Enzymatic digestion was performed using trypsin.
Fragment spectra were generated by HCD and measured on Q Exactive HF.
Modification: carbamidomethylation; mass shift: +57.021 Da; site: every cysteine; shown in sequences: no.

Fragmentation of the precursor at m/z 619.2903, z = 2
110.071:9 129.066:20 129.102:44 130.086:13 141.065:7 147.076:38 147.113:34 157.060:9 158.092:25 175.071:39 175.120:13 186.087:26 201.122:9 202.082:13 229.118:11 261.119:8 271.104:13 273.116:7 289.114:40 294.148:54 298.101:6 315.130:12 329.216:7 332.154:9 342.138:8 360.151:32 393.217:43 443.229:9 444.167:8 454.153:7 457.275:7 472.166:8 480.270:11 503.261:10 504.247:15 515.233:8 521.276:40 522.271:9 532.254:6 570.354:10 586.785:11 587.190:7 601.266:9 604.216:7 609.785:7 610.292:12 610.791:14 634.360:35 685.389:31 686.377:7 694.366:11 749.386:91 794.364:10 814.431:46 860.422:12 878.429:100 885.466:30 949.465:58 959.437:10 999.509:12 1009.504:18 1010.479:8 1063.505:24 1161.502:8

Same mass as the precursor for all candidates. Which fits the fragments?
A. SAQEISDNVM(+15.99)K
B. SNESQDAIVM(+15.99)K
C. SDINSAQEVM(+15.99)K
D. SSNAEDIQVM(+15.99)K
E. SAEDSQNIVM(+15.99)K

Candidate D, SSNAEDIQVM(+15.99)K. b and y ion matches: 3 for A, 4 for B, 3 for C, 14 for D and 3 for E.

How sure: very strong, 99%
Fragment ions:
y1-H2O: 129.10
y1-NH3: 130.09
a2: 147.08
y1: 147.11
b2-H2O: 157.06
internal NA-CO: 158.09
b2: 175.07
internal NA: 186.09
internal DI-CO: 201.12
internal SN: 202.08
internal DI: 229.12
a3: 261.12
b3-H2O: 271.10
b3: 289.11
y2: 294.15
internal NAE: 315.13
y3-CH4SO: 329.22
a4: 332.15
b4-H2O: 342.14
b4: 360.15
y3: 393.22
y4-CH4SO: 457.28
b5-NH3: 472.17
y4-H2O: 503.26
y4-NH3: 504.25
y4: 521.28
y9 2+: 532.25
b6-NH3: 587.19
b6: 604.22
y5: 634.36
y6-CH4SO: 685.39
y6: 749.39
y7-CH4SO: 814.43
y7-H2O: 860.42
y7: 878.43
y8-CH4SO: 885.47
y8: 949.47
y9-CH4SO: 999.51
y9: 1063.51